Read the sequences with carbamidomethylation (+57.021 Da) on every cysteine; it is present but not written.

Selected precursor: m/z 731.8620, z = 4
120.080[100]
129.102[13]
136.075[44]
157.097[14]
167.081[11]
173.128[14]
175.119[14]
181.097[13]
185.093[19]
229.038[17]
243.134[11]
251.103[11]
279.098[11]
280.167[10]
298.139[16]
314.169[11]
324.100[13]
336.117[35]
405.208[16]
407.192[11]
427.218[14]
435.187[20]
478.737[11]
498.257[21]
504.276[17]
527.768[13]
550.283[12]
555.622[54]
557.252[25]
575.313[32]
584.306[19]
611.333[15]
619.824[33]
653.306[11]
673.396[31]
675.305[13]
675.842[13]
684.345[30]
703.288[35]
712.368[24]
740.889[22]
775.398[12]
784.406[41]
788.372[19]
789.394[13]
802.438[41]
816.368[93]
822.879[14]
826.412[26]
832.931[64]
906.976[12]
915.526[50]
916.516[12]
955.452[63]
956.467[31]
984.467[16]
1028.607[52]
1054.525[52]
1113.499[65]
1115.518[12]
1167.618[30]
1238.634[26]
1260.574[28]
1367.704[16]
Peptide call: YCLEHLPAEFPSLEALVENHAVTER
Confidence: 0.99
Modified residues: only the fixed ones; Mass error: +0.5 ppm; Bonds covered: 19 of 24; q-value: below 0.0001; Protein match: SH2 domain-containing protein 5 (SH2D5, Q6ZV89); Neutral mass: 2923.419 Da; Residues the ladder does not order: Y1-C2, L3-H5, P7-A8, T23-E24
Identified fragments: 175.119 is y1, 405.208 is y3, 504.276 is y4, 575.313 is y5, 712.368 is y6, 826.412 is y7, 955.452 is y8, 1054.525 is y9, 527.768 is y9^2, 1167.618 is y10, 584.306 is y10^2, 1238.634 is y11, 619.824 is y11^2, 684.345 is y12^2, 740.889 is y13^2, 784.406 is y14^2, 832.931 is y15^2, 555.622 is y15^3, 324.100 is b2, 703.288 is b5, 816.368 is b6, 984.467 is b8, 1113.499 is b9, 557.252 is b9^2, 1260.574 is b10, 675.842 is y12-NH3^2, 775.398 is y14-H2O^2, 788.372 is a6, 956.467 is a8, 157.097 is internal-PS-CO, 167.081 is internal-PS-H2O, 185.093 is internal-PS, 243.134 is internal-LE, 298.139 is internal-PAE, 314.169 is internal-LEA, 427.218 is internal-PSLE, 498.257 is internal-PSLEA, 611.333 is internal-PSLEAL, 120.080 is F immonium, 136.075 is Y immonium
Apparently also in the isolation window: DYGVLLEGSGLALR (2+), giving 279.098 is b2, 336.117 is b3, 435.187 is b4, 673.396 is y7, 802.438 is y8, 915.526 is y9, 1028.607 is y10

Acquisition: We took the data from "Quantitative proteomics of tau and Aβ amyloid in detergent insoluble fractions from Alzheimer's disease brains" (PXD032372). Sampled organism(s): Homo sapiens. Experimental condition: material: frontal cortex; clinical group: Alzheimer's disease. The proteins had been digested by trypsin. Peptides were fragmented with HCD and the spectra were recorded on Orbitrap Eclipse.